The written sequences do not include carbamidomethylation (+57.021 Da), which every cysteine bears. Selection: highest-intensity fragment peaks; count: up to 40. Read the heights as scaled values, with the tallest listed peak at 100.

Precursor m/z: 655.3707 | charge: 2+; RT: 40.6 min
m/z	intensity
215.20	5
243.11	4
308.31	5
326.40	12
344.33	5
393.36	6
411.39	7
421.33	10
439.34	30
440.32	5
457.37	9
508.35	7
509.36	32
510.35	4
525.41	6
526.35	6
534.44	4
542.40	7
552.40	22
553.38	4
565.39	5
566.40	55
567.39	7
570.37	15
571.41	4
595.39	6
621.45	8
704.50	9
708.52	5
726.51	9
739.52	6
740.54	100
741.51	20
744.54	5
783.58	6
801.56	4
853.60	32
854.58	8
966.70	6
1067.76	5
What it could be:
#1 ELTLLSSGPNLR(+10) 0.99
Monoisotopic mass: 1308.7277 Da
Precursor error: -0.6 ppm
Matched intensity: 83%
Bonds covered: 6 of 11
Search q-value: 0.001
Order not shown by the fragments: E1-L2, P9-R12
Peak annotations: 215.20 a2+; 243.11 b2+; 326.40 b3-H2O+; 344.33 b3+; 439.34 b4-H2O+; 457.37 b4+; 509.36 y4+; 510.35 y4+ iso1; 525.41 y10-H2O++; 534.44 y10++; 542.40 a5+; 552.40 b5-H2O+; 566.40 y5+; 567.39 y5+ iso1; 570.37 b5+; 571.41 b5+ iso1; 726.51 b7-H2O+; 740.54 y7+; 741.51 y7+ iso1; 744.54 b7+; 783.58 b8-H2O+; 801.56 b8+; 853.60 y8+; 854.58 y8+ iso1; 966.70 y9+; 1067.76 y10+

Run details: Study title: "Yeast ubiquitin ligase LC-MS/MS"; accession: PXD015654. The specimen is from Saccharomyces cerevisiae. Conditions of this sample: material: cells; medium: synthetic complete medium (SILAC light/heavy); time: early logarithmic phase. Proteolysis: trypsin. Data were collected with CID fragmentation on LTQ Orbitrap Velos. Fragment tolerance: 0.5 m/z.